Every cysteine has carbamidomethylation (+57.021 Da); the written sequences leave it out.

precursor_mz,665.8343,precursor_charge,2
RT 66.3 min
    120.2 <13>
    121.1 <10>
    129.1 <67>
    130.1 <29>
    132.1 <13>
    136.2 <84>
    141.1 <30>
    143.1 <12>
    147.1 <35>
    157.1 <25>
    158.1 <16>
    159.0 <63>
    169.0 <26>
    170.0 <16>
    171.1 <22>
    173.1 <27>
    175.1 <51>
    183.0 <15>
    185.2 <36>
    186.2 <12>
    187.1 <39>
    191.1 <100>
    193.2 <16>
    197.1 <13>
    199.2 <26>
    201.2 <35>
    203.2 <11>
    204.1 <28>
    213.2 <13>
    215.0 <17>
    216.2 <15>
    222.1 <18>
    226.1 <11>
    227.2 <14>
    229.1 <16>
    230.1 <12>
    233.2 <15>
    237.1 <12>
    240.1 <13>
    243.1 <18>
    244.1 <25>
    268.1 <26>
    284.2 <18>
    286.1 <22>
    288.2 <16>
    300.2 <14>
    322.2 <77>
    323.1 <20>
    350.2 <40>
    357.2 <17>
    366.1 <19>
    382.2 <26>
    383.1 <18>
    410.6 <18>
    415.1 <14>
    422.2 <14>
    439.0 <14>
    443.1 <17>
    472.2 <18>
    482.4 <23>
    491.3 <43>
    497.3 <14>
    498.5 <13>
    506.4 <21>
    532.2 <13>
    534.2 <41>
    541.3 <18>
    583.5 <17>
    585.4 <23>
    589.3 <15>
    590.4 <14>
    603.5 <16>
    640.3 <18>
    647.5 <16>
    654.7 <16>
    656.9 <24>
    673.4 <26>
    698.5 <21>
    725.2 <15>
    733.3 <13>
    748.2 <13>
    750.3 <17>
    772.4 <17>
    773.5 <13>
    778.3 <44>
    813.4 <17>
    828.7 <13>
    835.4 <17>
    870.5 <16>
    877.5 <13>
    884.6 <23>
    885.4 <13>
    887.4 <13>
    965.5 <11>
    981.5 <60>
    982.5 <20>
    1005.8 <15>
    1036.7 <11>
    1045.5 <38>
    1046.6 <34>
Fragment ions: 147.1 -> y1 +K; 204.1 -> y2 +G; 585.4 -> y5 +HMI; 698.5 -> y6 +L; 813.4 -> y7 +D; 884.6 -> y8 +A; 981.5 -> y9 +P; 491.3 -> y9^2+; 350.2 -> b2 +YW; 129.1 -> y1-H2O; 322.2 -> a2; 656.9 -> precursor-H2O^2+; 159.0 -> immonium W; 885.4 -> y8 iso1; 982.5 -> y9 iso1
ID: YWPADLHMIGK - very high, 99%
Molecular formula: C63H91N15O15S
Calculated monoisotopic mass: 1329.6540 Da
Mass error: +0.1 ppm
Intensity explained: 24%
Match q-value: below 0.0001
Source protein: Methionine--tRNA ligase (metG, I7FSA8)
Species: Mycolicibacterium smegmatis
Order taken from the database: Y1-W2, H7-I9

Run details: Source organism: Mycolicibacterium smegmatis. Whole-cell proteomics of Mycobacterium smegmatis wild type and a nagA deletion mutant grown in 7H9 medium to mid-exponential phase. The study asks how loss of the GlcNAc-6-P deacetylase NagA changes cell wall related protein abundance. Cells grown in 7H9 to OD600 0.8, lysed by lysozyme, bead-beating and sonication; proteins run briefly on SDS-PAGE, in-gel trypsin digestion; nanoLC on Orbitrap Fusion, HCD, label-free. Conditions of this sample: material: whole cells; medium: Middlebrook 7H9; time: mid-exponential phase (OD600 0.8); genotype: wild type. Proteins were subjected to digestion with trypsin. MS used: Orbitrap Fusion. Expect fragment mass errors of up to 0.5 m/z.